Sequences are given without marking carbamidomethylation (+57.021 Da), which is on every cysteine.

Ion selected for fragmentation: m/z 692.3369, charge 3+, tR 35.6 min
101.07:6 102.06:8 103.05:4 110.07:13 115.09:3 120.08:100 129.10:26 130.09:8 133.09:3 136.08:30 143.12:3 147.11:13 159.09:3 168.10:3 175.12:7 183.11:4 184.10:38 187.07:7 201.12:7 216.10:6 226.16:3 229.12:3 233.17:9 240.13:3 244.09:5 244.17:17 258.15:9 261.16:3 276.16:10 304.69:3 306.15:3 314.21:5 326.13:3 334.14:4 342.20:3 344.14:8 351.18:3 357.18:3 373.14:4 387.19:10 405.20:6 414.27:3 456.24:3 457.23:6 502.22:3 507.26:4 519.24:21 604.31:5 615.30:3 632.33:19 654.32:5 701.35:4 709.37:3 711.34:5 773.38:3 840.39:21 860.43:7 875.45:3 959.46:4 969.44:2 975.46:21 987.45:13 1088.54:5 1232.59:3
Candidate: KYGASFGEFIDK[Succinyl]LNEEK - 99%
Mods: succinylation on K12
Formula: C94H139N21O32
Cleavages seen: 12 of 16
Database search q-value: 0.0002
Organism: Mus musculus
Precursor neutral mass: 2073.989 Da
Residues the ladder does not order: K1-S5
Identified fragments:
120.08  imm(F)
136.08  imm(Y)
129.10  y(1)-18
975.46  y(7)
519.24  y(4)
840.39  b(8)
632.33  y(5)
147.11  y(1)
987.45  b(9)
387.19  y(3)-18
276.16  y(2)
233.17  internal-FI-28
258.15  y(2)-18
344.14  internal-DK[Succinyl]
102.06  imm(E)
130.09  y(1)-17
187.07  internal-GE
860.43  y(6)
201.12  internal-ID-28
216.10  internal-GAS
405.20  y(3)
711.34  b(7)
1088.54  y(8)
244.09  internal-NE
654.32  b(6)
314.21  internal-K[Succinyl]L-28
334.14  internal-FGE
959.46  a(9)
507.26  b(5)
373.14  internal-NEE
342.20  internal-K[Succinyl]L
502.22  y(4)-17
229.12  internal-ID
615.30  y(5)-17
456.24  internal-K[Succinyl]LN
357.18  internal-LNE
306.15  internal-ASF
261.16  internal-FI
969.44  b(9)-18

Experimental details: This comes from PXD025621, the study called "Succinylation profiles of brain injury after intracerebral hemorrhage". Sample source (organism): Mus musculus. The sample: strain: C57BL/6; material: brain tissue; treatment: sham (saline injection); time: 3 days after surgery; extract: succinyllysine-enriched peptides. Digestion of the proteins employed trypsin. Acquisition: HCD on Q Exactive HF.